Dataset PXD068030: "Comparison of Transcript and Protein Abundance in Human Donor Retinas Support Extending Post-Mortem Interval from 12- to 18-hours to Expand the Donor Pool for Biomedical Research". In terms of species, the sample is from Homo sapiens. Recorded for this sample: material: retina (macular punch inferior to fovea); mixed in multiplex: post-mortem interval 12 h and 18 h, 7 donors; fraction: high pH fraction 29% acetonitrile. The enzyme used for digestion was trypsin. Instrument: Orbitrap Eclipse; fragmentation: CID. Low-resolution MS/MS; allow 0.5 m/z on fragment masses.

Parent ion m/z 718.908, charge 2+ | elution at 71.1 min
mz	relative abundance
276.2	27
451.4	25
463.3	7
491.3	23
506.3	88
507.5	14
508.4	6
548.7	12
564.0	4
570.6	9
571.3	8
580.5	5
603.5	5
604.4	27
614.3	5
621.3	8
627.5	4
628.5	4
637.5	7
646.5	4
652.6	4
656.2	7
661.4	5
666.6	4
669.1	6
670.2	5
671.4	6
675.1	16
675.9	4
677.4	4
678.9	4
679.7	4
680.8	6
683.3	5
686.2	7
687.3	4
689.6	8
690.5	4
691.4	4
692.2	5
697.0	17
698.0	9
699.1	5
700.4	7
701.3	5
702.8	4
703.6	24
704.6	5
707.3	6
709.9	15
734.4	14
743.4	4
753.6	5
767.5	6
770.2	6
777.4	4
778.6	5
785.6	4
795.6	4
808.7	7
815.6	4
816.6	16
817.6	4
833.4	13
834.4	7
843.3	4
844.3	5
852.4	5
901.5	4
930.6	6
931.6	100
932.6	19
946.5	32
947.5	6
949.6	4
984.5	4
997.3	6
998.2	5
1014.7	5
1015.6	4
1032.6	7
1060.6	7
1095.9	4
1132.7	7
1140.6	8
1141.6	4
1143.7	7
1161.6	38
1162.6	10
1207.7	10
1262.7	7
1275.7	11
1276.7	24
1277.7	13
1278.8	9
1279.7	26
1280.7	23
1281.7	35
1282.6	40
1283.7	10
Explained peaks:
* 276.2 = y2
* 463.3 = a1
* 491.3 = b1
* 506.3 = y4
* 507.5 = y4 13C
* 604.4 = b2
* 621.3 = y5
* 703.6 = b3
* 704.6 = b3 13C
* 709.9 = precursor-H2O^2
* 734.4 = y6
* 816.6 = b4
* 817.6 = b4 13C
* 833.4 = y7
* 834.4 = y7 13C
* 931.6 = b5
* 932.6 = b5 13C
* 946.5 = y8
* 947.5 = y8 13C
* 1014.7 = b6-H2O
* 1015.6 = b6-H2O 13C
* 1032.6 = b6
* 1143.7 = b7-H2O
* 1161.6 = b7
* 1162.6 = b7 13C
* 1262.7 = b8
Proposed peptides:
1) [TMTpro]-WLVLDTETR - 99%
Chemical formula: C59[13C]7H106N14[15N]2O19
Bonds covered: 8 of 8
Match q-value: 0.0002
From protein: Echinoderm microtubule-associated protein-like 3 (EML3, Q32P44)
Position in protein: 662-670
Measured neutral mass: 1435.801 Da
Order not fixed by the main ion series: none